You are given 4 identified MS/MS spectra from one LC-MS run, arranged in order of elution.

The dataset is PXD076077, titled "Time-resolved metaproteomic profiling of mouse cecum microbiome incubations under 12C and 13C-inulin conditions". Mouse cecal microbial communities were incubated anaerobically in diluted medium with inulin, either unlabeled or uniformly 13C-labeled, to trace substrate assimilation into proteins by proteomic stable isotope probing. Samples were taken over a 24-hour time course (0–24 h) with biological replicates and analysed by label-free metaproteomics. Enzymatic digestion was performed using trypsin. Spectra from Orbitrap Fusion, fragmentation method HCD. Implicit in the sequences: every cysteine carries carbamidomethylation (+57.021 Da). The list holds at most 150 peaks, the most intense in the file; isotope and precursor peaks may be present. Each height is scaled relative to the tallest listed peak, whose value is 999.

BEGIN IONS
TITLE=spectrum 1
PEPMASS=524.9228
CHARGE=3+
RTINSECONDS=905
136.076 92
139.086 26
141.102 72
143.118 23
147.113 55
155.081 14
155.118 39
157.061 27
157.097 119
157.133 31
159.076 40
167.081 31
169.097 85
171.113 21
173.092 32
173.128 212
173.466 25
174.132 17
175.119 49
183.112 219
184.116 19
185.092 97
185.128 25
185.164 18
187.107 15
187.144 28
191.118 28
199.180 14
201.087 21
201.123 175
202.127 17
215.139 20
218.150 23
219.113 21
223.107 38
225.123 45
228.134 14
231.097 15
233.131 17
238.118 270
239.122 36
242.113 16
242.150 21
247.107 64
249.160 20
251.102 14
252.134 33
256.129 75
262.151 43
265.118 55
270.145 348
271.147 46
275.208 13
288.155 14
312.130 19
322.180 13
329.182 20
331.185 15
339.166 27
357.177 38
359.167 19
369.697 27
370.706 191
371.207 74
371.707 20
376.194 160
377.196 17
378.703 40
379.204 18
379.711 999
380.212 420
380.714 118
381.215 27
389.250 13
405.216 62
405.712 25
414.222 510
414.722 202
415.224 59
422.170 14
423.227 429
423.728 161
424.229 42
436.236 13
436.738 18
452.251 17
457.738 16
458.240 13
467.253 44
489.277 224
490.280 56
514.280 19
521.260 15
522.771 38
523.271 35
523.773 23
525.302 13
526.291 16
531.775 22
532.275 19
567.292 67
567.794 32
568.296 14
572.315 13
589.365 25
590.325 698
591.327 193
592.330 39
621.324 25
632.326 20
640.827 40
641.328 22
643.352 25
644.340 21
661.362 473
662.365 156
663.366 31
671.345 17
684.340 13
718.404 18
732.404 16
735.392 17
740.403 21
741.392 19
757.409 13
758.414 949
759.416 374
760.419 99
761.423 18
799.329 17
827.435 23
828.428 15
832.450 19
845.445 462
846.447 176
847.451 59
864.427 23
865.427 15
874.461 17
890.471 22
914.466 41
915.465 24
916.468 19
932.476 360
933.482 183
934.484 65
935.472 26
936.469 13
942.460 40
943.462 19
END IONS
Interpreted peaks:
m/z 147.113: y1
m/z 275.208: y2
m/z 389.250: y3
m/z 589.365: y5
m/z 718.404: y6
m/z 832.450: y7
m/z 467.253: y8^2
m/z 531.775: y9^2
m/z 567.292: y10^2
m/z 640.827: y11^2
m/z 522.771: y9-H2O^2
m/z 422.170: b3-H2O
m/z 265.118: a2
m/z 136.076: imm(Y)
m/z 523.271: y9-H2O^2 iso1
m/z 523.773: y9-H2O^2 iso2
m/z 532.275: y9^2 iso1
m/z 567.794: y10^2 iso1
m/z 568.296: y10^2 iso2
m/z 641.328: y11^2 iso1
Top candidate: EYFAETNETVNKK
Probability correct: 90%
Other contenders: -

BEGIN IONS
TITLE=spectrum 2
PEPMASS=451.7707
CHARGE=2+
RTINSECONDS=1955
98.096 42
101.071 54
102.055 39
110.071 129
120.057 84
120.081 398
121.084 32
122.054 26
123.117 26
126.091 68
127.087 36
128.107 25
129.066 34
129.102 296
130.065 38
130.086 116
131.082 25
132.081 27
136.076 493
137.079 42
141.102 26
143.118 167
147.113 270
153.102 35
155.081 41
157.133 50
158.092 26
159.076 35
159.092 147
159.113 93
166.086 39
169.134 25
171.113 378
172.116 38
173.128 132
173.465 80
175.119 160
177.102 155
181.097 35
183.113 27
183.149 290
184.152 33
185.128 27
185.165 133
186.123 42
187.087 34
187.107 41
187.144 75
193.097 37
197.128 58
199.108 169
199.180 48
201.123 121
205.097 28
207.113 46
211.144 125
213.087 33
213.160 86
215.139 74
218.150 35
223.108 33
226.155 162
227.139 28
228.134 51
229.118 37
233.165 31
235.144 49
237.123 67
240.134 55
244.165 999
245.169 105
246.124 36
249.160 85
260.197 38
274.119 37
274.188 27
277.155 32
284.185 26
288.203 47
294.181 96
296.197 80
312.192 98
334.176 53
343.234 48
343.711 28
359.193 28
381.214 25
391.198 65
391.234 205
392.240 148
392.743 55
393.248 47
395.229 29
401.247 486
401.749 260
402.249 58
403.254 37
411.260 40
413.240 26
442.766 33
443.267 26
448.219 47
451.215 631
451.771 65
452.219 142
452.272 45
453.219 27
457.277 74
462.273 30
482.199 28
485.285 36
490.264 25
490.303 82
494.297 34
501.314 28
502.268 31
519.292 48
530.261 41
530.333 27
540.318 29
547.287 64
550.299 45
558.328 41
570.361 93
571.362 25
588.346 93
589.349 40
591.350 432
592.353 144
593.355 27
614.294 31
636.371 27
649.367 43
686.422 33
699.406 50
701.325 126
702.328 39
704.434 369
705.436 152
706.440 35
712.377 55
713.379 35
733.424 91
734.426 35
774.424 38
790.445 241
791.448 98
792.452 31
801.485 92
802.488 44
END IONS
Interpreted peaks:
m/z 147.113: y1
m/z 294.181: y2
m/z 391.234: y3
m/z 490.303: y4
m/z 591.350: y5
m/z 801.485: y7
m/z 401.247: y7^2
m/z 215.139: b2
m/z 312.192: b3
m/z 413.240: b4
m/z 129.102: y1-H2O
m/z 130.086: y1-NH3
m/z 277.155: y2-NH3
m/z 197.128: b2-H2O
m/z 395.229: b4-H2O
m/z 494.297: b5-H2O
m/z 187.144: a2
m/z 442.766: prec-H2O^2
m/z 451.771: prec^2
m/z 411.260: internal LPTV
m/z 120.081: imm(F)
m/z 121.084: imm(F) iso1
m/z 401.749: y7^2 iso1
m/z 402.249: y7^2 iso2
m/z 443.267: prec-H2O^2 iso1
m/z 452.272: prec^2 iso1
m/z 592.353: y5 iso1
m/z 593.355: y5 iso2
m/z 802.488: y7 iso1
Top candidate: TLPTVPFK
Probability correct: 99%
Other contenders: -
Likely also present: LGYLNVPK, charge 2, m/z 452.27; its peaks: b2 171.113, y2 244.165, b3 334.176, y3 343.234, y4 457.277, y5 570.361, y6 733.424, y7 790.445

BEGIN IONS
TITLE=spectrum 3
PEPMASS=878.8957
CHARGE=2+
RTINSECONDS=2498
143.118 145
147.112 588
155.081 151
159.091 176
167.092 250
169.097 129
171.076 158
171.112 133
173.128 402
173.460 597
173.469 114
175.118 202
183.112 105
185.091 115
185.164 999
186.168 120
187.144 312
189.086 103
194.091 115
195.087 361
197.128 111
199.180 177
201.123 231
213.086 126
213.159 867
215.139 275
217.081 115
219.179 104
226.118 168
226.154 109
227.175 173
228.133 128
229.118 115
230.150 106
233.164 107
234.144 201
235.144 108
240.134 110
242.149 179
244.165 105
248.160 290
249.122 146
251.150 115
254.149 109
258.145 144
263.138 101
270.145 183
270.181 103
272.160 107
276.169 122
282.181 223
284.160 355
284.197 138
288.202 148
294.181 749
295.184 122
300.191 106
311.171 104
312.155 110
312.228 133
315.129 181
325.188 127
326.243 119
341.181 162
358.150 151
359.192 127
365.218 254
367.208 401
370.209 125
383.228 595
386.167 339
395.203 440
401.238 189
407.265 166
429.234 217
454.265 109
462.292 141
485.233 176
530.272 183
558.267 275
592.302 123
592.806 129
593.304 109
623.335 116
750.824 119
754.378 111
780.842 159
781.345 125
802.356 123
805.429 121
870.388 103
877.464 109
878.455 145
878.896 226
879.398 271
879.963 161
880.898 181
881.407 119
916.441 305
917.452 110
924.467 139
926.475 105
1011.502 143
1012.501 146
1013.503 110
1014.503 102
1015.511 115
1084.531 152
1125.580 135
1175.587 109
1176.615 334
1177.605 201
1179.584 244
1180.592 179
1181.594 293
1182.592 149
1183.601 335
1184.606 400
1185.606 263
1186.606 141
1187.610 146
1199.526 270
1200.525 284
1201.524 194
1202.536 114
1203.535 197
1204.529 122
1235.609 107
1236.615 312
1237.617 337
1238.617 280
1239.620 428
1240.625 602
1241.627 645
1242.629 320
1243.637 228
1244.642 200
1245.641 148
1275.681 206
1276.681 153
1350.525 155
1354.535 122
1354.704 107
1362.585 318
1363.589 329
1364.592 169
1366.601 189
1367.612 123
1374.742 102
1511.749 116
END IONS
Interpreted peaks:
m/z 147.112: y1
m/z 294.181: y2
m/z 407.265: y3
m/z 623.335: y5
m/z 754.378: y6
m/z 1199.526: y10
m/z 1362.585: y11
m/z 201.123: b2
m/z 258.145: b3
m/z 395.203: b4
m/z 558.267: b5
m/z 1350.525: b12
m/z 276.169: y2-H2O
m/z 183.112: b2-H2O
m/z 240.134: b3-H2O
m/z 173.128: a2
m/z 230.150: a3
m/z 367.208: a4
m/z 530.272: a5
m/z 870.388: prec-NH3^2
m/z 878.896: prec^2
m/z 295.184: y2 iso1
m/z 879.398: prec^2 iso1
m/z 1200.525: y10 iso1
m/z 1201.524: y10 iso2
m/z 1202.536: y10 iso3
m/z 1363.589: y11 iso1
m/z 1364.592: y11 iso2
Top candidate: TVGHYSNDEMSEIFK
Probability correct: 99%
Other contenders: -

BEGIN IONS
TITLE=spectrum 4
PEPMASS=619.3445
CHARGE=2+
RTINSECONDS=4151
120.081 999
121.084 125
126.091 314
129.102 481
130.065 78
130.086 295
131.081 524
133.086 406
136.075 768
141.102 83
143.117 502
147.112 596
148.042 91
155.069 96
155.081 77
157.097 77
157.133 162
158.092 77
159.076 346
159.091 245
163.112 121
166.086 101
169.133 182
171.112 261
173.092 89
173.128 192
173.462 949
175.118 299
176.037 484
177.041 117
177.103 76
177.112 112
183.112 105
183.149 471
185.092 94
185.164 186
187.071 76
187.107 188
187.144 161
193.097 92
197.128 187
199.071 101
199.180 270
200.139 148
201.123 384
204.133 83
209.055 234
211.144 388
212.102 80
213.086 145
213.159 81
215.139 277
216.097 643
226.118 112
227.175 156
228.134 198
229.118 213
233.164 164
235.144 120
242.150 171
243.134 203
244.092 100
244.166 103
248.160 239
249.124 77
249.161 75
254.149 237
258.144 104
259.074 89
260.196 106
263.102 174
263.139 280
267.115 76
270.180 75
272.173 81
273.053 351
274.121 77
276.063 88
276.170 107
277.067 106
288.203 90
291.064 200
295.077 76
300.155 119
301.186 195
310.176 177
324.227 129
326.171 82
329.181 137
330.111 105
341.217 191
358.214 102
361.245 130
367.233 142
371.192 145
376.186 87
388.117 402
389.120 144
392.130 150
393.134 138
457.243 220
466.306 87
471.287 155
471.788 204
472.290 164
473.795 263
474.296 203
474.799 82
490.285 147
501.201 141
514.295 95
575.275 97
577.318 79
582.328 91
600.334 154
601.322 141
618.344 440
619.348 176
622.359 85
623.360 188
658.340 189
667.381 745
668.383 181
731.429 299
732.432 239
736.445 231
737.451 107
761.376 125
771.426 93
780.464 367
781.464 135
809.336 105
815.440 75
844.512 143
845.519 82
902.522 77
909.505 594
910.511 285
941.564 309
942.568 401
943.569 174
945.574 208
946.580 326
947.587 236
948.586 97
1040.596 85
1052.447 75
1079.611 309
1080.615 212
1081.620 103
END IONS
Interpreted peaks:
m/z 147.112: y1
m/z 310.176: y2
m/z 457.243: y3
m/z 667.381: y5
m/z 780.464: y6
m/z 909.505: y7
m/z 1079.611: y9
m/z 159.076: b2
m/z 216.097: b3
m/z 329.181: b4
m/z 129.102: y1-H2O
m/z 130.086: y1-NH3
m/z 131.081: a2
m/z 301.186: a4
m/z 619.348: prec^2
m/z 242.150: internal AGL
m/z 300.155: internal GLE
m/z 324.227: internal LPL
m/z 358.214: internal PLF
m/z 371.192: internal AGLE
m/z 120.081: imm(F)
m/z 136.075: imm(Y)
m/z 121.084: imm(F) iso1
m/z 668.383: y5 iso1
m/z 781.464: y6 iso1
m/z 910.511: y7 iso1
m/z 1080.615: y9 iso1
m/z 1081.620: y9 iso2
Top candidate: SAGLELPLFYK
Probability correct: 99%
Other contenders: -